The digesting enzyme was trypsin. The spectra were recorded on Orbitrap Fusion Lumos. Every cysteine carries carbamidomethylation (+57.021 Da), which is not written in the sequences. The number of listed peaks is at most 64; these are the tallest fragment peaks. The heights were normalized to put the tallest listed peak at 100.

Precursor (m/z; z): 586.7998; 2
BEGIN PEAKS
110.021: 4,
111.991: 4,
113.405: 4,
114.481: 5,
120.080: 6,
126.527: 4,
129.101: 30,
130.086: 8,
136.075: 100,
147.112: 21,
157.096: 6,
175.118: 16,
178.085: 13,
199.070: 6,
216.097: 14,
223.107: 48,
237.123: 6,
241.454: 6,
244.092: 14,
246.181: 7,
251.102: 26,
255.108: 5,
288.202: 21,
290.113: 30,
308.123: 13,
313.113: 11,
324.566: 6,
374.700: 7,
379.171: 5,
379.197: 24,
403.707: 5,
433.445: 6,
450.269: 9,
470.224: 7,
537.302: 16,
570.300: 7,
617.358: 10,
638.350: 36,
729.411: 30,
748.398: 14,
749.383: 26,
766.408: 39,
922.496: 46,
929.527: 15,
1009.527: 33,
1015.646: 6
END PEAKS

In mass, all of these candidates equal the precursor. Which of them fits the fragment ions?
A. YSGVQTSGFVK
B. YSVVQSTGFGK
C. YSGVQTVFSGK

Answer: A
Count of matched b and y ions: 10 for A, 4 for B and 8 for C.

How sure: secure, 99%
Peak annotations: 136.075 is Y immonium, 223.107 is a2, 922.496 is y9, 766.408 is y7, 638.350 is y6, 1009.527 is y10, 290.113 is b3-H2O, 129.101 is y1-H2O, 749.383 is y7-NH3, 251.102 is b2, 147.112 is y1, 537.302 is y5, 748.398 is y7-H2O, 308.123 is b3, 450.269 is y4, 130.086 is y1-NH3, 246.181 is y2, 374.700 is y7-H2O^2, 120.080 is F immonium, 157.096 is internal GV